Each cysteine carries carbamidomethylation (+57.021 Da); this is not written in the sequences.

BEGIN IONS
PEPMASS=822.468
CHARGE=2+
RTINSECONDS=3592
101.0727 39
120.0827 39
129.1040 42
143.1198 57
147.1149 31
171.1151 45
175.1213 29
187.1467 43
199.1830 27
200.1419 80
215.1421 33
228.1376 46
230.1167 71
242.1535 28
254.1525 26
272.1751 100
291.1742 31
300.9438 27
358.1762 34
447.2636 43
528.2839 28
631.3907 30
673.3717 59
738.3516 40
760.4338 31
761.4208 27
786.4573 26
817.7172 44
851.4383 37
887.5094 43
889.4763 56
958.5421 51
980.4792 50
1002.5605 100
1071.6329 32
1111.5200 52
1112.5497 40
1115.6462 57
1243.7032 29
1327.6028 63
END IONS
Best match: TIQTELATIGDIVNR (prob. 75%); or TLQTELATIGDIVNR (prob. 10%)
Peak labels, assuming the first: 673.3717 = y6+ | 958.5421 = y9+ | 187.1467 = a2+ | 887.5094 = y8+ | 101.0727 = immonium Q | 215.1421 = b2+ | 1071.6329 = y10+ | 175.1213 = y1+ | 786.4573 = y7+
Likely also present: FGISEMEITDEAFR/2 at m/z 822.89, with 738.3516 = y6+ | 851.4383 = y7+ | 980.4792 = y8+ | 1111.5200 = y9+ | 1327.6028 = y11+

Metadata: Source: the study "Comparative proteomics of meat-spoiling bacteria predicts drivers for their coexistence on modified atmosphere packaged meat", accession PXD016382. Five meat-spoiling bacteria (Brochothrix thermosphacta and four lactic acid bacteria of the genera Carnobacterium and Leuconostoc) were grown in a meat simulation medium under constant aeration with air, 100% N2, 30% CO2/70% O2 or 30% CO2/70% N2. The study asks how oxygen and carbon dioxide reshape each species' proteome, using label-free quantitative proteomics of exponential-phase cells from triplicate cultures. Recorded for this sample: material: bacterial cells; medium: meat simulation medium; time: exponential growth phase. Peptides were produced with trypsin as the protease. MS/MS on Q Exactive HF-X, fragmentation by HCD.